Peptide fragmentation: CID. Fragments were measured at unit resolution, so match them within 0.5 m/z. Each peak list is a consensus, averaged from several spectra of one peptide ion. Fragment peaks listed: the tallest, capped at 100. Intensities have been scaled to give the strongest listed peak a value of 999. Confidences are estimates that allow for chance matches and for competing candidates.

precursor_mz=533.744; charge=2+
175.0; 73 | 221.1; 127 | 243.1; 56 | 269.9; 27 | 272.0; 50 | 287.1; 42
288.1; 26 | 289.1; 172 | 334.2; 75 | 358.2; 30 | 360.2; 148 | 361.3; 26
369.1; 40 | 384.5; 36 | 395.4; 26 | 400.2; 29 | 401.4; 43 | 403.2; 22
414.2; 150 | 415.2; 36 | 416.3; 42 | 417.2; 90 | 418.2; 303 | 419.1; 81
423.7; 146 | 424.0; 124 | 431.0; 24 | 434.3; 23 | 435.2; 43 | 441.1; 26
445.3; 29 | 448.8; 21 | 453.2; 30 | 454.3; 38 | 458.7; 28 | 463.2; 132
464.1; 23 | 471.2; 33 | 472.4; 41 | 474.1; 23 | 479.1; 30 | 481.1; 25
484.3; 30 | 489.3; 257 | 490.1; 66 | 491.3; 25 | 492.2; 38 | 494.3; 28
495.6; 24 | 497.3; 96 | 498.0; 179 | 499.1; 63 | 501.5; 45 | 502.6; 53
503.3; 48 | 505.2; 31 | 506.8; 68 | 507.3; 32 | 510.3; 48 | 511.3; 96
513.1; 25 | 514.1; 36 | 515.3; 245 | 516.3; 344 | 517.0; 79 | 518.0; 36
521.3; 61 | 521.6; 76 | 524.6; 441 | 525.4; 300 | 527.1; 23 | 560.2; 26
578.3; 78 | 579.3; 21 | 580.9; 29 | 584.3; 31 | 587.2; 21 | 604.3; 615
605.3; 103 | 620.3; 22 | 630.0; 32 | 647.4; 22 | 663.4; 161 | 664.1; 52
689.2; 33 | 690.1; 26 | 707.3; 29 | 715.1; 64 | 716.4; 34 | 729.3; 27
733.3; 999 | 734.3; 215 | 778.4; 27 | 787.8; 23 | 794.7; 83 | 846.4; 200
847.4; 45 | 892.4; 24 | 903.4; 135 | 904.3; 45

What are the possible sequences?
YGIEDEANR (very strong)

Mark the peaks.
  221.1 b2
  289.1 y2
  334.2 b3
  360.2 y3
  361.3 y3 isotope
  423.7 y7^2
  445.3 b4-18
  463.2 b4
  464.1 b4 isotope
  471.2 y4-18
  489.3 y4
  490.1 y4 isotope
  524.6 p-18^2
  560.2 b5-18
  578.3 b5
  579.3 b5 isotope
  587.2 y5-17
  604.3 y5
  605.3 y5 isotope
  707.3 b6
  733.3 y6
  734.3 y6 isotope
  778.4 b7
  846.4 y7
  847.4 y7 isotope
  892.4 b8
  903.4 y8
  904.3 y8 isotope

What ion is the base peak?
Peak at m/z 733.3, assigned y6: the last 6 residues (EDEANR), charge 1+.

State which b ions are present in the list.
b2, b3, b4, b5, b6, b7 and b8.